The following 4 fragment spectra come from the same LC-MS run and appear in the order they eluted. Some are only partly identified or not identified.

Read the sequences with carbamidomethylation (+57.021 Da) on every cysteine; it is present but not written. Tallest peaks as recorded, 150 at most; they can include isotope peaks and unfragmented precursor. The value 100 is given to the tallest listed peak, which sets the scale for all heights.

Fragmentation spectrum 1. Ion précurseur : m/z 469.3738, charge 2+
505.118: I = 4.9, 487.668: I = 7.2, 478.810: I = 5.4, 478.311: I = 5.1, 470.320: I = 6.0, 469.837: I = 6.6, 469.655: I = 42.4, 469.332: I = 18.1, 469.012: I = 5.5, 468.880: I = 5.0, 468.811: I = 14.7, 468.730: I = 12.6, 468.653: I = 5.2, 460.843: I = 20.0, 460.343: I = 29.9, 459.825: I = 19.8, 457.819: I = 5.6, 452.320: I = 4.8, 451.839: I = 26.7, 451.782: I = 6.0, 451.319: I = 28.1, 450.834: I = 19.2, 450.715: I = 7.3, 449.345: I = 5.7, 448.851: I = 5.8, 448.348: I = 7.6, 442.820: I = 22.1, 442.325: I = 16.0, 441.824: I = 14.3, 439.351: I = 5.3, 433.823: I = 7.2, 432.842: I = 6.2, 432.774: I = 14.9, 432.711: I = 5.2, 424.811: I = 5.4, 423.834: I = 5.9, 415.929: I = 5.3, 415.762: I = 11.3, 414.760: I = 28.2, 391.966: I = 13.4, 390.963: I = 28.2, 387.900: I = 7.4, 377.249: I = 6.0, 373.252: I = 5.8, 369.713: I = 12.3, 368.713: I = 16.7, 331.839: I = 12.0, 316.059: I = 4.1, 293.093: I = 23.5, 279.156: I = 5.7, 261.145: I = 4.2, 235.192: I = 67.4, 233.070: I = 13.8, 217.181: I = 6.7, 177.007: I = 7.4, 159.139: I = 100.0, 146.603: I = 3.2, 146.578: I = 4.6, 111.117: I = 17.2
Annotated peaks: -
Leading candidate: unassigned

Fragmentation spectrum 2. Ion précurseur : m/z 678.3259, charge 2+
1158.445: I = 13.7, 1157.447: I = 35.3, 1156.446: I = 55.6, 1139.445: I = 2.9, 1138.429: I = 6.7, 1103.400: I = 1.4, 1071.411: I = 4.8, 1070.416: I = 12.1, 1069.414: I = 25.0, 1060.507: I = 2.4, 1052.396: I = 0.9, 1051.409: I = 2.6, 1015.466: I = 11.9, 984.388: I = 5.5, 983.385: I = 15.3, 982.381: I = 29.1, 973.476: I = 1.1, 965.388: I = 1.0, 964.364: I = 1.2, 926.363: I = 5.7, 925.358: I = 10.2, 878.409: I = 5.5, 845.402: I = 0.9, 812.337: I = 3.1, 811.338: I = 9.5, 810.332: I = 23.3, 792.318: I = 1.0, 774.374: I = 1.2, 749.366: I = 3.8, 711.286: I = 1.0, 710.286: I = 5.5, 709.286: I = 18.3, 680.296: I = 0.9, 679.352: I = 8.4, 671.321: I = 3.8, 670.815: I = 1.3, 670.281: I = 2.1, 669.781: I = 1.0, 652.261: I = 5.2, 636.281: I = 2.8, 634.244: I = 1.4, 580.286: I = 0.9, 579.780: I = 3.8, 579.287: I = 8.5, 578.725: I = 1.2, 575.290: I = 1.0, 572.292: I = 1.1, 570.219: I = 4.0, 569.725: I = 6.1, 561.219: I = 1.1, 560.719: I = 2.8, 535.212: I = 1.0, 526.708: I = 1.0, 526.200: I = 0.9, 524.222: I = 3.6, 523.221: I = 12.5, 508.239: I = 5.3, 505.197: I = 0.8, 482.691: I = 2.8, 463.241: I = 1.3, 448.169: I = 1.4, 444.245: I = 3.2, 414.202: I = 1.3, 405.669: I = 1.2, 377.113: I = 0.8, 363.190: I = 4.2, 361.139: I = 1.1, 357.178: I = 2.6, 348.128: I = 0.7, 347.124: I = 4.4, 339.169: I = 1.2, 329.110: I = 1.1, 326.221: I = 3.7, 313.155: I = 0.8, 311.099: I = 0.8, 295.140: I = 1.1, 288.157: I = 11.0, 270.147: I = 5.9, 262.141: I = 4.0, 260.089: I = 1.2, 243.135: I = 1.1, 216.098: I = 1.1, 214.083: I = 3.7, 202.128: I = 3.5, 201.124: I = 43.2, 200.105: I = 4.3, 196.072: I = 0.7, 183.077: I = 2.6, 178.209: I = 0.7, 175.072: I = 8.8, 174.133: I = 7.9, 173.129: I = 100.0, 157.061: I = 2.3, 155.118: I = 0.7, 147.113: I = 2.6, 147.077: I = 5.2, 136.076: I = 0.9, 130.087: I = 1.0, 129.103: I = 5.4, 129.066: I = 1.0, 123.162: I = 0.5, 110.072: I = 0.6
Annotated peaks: -
Leading candidate: unidentified

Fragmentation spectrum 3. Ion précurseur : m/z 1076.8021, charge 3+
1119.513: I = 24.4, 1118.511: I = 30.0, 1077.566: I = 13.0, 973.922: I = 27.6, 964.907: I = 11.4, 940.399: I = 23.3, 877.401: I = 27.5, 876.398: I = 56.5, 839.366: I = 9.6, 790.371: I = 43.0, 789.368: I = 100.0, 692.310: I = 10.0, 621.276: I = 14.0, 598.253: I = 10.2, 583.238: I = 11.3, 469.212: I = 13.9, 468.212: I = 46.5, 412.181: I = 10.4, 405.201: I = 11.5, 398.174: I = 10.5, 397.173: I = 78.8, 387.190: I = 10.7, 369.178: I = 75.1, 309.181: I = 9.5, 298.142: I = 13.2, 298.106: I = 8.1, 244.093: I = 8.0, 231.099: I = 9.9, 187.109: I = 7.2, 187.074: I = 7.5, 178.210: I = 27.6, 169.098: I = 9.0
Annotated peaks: 405.201 y3+ +EEK | 621.276 y5+ +SE | 692.310 y6+ +A | 789.368 y7+ +P | 876.398 y8+ +S | 1118.511 y10+ +NQ | 298.106 b3+ +[-17.0265]-QAD | 397.173 b4+ +V | 468.212 b5+ +A | 583.238 b6+ +D | 839.366 b8+ +QQ | 940.399 b9+ +T | 387.190 y3-H2O+ | 964.907 y18-NH3++ | 369.178 a4+ | 169.098 int. PA | 187.074 int. AD | 231.099 int. TE | 244.093 int. DQ | 298.142 int. PAE | 598.253 int. PAENGE | 398.174 b4+ 13C | 469.212 b5+ 13C | 790.371 y7+ 13C | 877.401 y8+ 13C | 1119.513 y10+ 13C
Leading candidate: [-17.0265]-QADVADQQTTELPAENGETENQSPASEEEK
Confidence in the match: good
Other candidates: none

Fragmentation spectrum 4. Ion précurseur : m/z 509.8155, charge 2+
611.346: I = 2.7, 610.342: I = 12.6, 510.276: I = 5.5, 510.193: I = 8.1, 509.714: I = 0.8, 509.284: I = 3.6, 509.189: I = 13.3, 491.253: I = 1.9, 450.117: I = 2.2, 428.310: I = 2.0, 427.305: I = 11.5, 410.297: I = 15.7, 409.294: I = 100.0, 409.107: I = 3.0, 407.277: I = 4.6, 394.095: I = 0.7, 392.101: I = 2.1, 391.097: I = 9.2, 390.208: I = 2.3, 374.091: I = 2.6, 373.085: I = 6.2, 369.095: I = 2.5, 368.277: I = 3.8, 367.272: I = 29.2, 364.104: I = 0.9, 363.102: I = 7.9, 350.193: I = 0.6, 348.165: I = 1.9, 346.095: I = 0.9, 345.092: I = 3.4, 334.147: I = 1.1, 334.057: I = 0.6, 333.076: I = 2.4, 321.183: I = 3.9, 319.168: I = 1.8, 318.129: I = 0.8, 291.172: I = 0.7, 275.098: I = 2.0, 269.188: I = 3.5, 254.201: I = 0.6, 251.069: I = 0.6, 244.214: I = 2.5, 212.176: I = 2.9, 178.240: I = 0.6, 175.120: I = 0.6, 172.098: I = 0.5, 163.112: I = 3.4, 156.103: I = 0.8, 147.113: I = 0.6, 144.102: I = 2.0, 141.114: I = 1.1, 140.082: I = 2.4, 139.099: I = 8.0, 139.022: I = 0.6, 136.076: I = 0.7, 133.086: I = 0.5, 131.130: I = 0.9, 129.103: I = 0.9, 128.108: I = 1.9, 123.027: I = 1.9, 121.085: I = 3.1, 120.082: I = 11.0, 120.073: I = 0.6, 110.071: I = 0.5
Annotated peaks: -
Leading candidate: no reliable match

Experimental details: The sample was obtained from Mus musculus. The study separates dormant and active mouse hematopoietic stem cells using a G0 marker and examines how basal cytoplasmic calcium regulates dormancy. Proteomic runs of hematopoietic stem cells were acquired. Digestion protease: trypsin. MS used: Orbitrap Fusion Lumos.